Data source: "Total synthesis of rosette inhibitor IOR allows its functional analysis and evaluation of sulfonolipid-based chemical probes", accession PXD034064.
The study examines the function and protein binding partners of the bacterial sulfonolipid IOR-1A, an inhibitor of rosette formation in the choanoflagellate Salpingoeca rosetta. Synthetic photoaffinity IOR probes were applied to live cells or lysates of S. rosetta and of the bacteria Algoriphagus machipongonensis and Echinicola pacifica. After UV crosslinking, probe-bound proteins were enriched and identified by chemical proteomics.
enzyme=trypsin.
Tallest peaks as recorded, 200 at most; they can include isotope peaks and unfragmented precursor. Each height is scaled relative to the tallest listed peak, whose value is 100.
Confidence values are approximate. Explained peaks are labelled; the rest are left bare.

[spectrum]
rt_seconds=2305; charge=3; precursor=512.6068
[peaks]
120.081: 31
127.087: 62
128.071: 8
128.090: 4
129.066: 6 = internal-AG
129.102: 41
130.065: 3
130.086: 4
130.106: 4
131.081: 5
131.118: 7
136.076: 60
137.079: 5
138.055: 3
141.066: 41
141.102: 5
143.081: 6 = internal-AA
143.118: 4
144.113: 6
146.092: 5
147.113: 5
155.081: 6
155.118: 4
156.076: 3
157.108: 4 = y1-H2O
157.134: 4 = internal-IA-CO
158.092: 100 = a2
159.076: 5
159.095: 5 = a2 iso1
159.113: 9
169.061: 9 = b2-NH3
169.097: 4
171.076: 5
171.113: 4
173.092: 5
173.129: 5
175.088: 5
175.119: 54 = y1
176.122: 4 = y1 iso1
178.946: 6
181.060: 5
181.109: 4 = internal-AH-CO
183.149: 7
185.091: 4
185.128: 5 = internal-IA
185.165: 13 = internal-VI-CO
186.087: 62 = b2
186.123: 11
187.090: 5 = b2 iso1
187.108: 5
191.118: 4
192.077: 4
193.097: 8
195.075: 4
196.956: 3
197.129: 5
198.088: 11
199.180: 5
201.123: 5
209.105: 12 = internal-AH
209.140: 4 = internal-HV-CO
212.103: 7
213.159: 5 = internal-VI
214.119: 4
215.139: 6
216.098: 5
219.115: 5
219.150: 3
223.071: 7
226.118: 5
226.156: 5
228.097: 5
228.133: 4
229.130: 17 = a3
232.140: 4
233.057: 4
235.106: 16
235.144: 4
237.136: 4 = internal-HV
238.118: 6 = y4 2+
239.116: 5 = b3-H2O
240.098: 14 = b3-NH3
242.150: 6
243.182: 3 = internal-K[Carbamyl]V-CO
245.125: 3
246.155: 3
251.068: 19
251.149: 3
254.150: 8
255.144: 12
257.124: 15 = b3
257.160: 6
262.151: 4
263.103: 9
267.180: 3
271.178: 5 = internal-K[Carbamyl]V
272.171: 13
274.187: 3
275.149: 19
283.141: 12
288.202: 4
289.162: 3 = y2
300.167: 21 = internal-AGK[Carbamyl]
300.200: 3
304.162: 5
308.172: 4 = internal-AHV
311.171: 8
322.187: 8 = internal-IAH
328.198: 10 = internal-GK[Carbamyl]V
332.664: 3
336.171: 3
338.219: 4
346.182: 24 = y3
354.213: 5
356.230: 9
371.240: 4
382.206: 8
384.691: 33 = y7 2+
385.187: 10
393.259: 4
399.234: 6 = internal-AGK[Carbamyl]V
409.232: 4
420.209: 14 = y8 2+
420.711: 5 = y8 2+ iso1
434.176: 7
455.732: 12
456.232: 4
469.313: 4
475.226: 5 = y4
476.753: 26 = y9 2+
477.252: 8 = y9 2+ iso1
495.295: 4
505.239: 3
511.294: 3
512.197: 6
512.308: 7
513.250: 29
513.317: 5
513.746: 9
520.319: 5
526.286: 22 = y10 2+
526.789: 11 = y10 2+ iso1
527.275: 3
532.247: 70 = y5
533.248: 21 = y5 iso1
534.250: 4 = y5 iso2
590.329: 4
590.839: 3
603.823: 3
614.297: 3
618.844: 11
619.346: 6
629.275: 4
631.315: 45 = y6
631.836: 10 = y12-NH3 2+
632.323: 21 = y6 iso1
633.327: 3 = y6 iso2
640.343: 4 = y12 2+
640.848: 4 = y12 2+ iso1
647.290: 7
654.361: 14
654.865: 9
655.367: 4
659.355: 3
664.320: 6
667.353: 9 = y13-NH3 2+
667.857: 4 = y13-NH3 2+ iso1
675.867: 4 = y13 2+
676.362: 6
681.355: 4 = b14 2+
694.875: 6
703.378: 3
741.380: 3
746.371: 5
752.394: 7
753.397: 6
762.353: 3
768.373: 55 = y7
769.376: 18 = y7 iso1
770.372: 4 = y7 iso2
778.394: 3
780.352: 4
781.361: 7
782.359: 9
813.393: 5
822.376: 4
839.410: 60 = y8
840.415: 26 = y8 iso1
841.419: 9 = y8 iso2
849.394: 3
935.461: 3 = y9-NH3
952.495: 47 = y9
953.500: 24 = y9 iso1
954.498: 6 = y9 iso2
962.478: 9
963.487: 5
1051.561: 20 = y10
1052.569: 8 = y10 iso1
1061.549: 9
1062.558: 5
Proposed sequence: NAAGK[Carbamyl]VIAHVGEGNR, strong, 90%
Modifications: carbamylation on K5
Molecular formula: C63H106N24O21
Error: +1.4 ppm
Explained intensity: 51%
Protein match: Retinaldehyde dehydrogenase (PTSG_11163, F2USL7)
Position in protein: 626-640
Organism: Salpingoeca rosetta
Observed mass: 1534.799 Da
Stretches of unproven order: N1-A2, G4-K5